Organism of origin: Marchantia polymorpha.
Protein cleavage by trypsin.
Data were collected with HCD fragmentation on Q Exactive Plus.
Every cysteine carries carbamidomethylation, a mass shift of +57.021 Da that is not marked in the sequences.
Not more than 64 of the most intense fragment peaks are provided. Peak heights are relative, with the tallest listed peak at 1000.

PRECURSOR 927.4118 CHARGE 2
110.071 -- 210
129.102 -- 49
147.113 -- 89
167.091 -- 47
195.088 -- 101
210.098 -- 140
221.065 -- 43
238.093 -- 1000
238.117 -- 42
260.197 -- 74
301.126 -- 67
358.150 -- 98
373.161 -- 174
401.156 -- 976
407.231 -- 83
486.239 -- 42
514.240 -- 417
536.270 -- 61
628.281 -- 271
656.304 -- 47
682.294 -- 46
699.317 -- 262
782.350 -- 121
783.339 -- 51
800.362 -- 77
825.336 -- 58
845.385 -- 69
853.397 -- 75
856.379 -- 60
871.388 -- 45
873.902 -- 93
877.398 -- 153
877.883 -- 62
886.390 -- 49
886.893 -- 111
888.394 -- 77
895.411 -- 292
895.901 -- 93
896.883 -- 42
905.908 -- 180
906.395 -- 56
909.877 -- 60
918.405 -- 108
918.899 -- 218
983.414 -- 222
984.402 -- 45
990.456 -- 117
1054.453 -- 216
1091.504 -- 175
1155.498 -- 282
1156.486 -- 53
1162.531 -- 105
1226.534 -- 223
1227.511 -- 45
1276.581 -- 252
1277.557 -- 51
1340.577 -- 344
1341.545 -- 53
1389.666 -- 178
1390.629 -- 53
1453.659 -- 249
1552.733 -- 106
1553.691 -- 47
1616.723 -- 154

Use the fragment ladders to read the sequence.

The neutral mass of the precursor (m/z 927.4118, 2+) is 1852.809 Da.

y series | from C-terminus | start H2O + H+ (19.018):
y1 147.113: +128.095 = K
y2 260.197: +113.084 = L/I
y3 407.231: +147.034 = M(+15.99)
y4 536.270: +129.039 = E
y(n) 983.414: +447.144 = an unassigned stretch
y(n) 1054.453: +71.039 = A
y(n) 1155.498: +101.045 = T
y(n) 1226.534: +71.036 = A
y(n) 1340.577: +114.043 = N
y(n) 1453.659: +113.082 = L/I
y(n) 1616.723: +163.064 = Y
Spacing between the final y ion and MH+: 237.09 = an unassigned stretch

b ions read from the N-terminal end; the starting point is a proton (1.007):
b(n) 238.093: +237.086 = an unassigned stretch
b(n) 401.156: +163.063 = Y
b(n) 514.240: +113.084 = L/I
b(n) 628.281: +114.041 = N
b(n) 699.317: +71.036 = A
b(n) 800.362: +101.045 = T

The steps fix [gap 237.086]YLNATA[gap 447.144]EM(ox)LK, where a mass stands for residues that they leave open. I and L are not distinguished.

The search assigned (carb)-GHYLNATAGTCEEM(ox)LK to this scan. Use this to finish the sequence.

237.086 = (carb)-GH (calculated 237.086)
447.144 = GTC(cam)E (calculated 447.142)
The whole peptide comes to 1852.808 Da, against 1852.809 measured.

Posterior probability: 0.90
Marked peaks: 147.113 -> y1 +K, 260.197 -> y2 +L, 407.231 -> y3 +M(ox), 536.270 -> y4 +E, 983.414 -> y8, 1054.453 -> y9 +A, 1155.498 -> y10 +T, 1226.534 -> y11 +A, 1340.577 -> y12 +N, 1453.659 -> y13 +L, 1616.723 -> y14 +Y, 877.398 -> y15++ +H, 238.093 -> b2 +(carb)-GH, 401.156 -> b3 +Y, 514.240 -> b4 +L, 628.281 -> b5 +N, 699.317 -> b6 +A, 800.362 -> b7 +T, 129.102 -> y1-H2O, 990.456 -> y9-CH4SO, 1091.504 -> y10-CH4SO, 1162.531 -> y11-CH4SO, 1276.581 -> y12-CH4SO, 1389.666 -> y13-CH4SO, 1552.733 -> y14-CH4SO, 682.294 -> b6-NH3, 782.350 -> b7-H2O, 783.339 -> b7-NH3, 853.397 -> b8-H2O, 210.098 -> a2, 373.161 -> a3, 895.411 -> precursor-CH4SO++, 918.405 -> precursor-H2O++, 918.899 -> precursor-NH3++, 301.126 -> HY internal, 110.071 -> H immonium